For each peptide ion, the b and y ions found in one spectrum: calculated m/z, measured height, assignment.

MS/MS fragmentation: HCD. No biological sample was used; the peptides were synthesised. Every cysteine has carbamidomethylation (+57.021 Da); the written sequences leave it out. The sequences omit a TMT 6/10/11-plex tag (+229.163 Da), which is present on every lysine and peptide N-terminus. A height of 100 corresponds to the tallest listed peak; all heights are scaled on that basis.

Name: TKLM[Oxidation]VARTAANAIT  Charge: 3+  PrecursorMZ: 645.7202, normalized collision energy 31
120.066 [25] y1; 233.150 [18] y2; 344.742 [7] b2²⁺; 401.284 [5] b3²⁺;
474.801 [5] b4²⁺; 524.335 [2] b5²⁺; 759.466 [5] b10²⁺; 802.971 [2] y13²⁺;
816.487 [41] b11²⁺; 852.006 [100] b12²⁺; 908.548 [14] b13²⁺

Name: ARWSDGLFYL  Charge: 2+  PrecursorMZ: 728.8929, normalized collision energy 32
132.102 [3] y1; 295.165 [38] y2; 301.207 [1] b1; 423.227 [68] b5²⁺;
442.234 [3] y3; 451.738 [7] b6²⁺; 457.308 [3] b2; 508.280 [32] b7²⁺;
581.814 [100] b8²⁺; 663.346 [70] b9²⁺; 845.447 [10] b5; 902.468 [3] b6;
1015.552 [18] b7; 1162.621 [24] b8; 1325.684 [2] b9

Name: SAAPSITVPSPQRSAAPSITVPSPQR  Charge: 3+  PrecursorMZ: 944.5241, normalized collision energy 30
175.119 [17] y1; 317.202 [17] b1; 388.239 [50] b2; 459.276 [100] b3;
584.315 [17] y5; 857.493 [17] b7; 938.505 [67] y18²⁺; 956.561 [33] b8;
1075.094 [17] b20²⁺; 1081.600 [33] y10; 1124.629 [33] b21²⁺; 1187.148 [100] y23²⁺;
1222.666 [17] y24²⁺; 1223.674 [33] y12; 1258.185 [17] y25²⁺

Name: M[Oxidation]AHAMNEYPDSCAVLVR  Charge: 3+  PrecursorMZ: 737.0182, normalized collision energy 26
175.119 [5] y1; 274.187 [2] y2; 293.154 [10] b3²⁺; 328.673 [14] b4²⁺;
359.207 [1] y6²⁺; 387.271 [4] y3; 394.193 [10] b5²⁺; 448.243 [1] b2;
451.215 [23] b6²⁺; 486.340 [2] y4; 508.763 [27] y9²⁺; 515.736 [98] b7²⁺;
557.377 [4] y5; 585.302 [6] b3; 590.295 [9] y10²⁺; 597.268 [42] b8²⁺;
656.339 [6] b4; 703.308 [3] b10²⁺; 717.408 [4] y6; 787.379 [7] b5;
804.440 [15] y7; 862.357 [2] b13²⁺; 901.422 [2] b6; 911.892 [2] b14²⁺;
919.467 [9] y8; 1016.519 [100] y9; 1030.465 [7] b7; 1179.583 [14] y10;
1193.528 [7] b8; 1308.625 [3] y11; 1422.668 [4] y12

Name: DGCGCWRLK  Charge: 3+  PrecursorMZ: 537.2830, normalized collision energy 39
245.184 [3] y2²⁺; 323.234 [2] y3²⁺; 345.197 [39] b1; 376.276 [100] y1;
402.219 [11] b2; 416.274 [8] y4²⁺; 489.360 [88] y2; 496.289 [3] y5²⁺;
524.800 [9] y6²⁺; 561.245 [25] b7²⁺; 562.249 [30] b3; 604.815 [4] y7²⁺;
617.787 [3] b8²⁺; 619.271 [41] b4; 633.326 [88] y8²⁺; 779.301 [41] b5;
965.381 [6] b6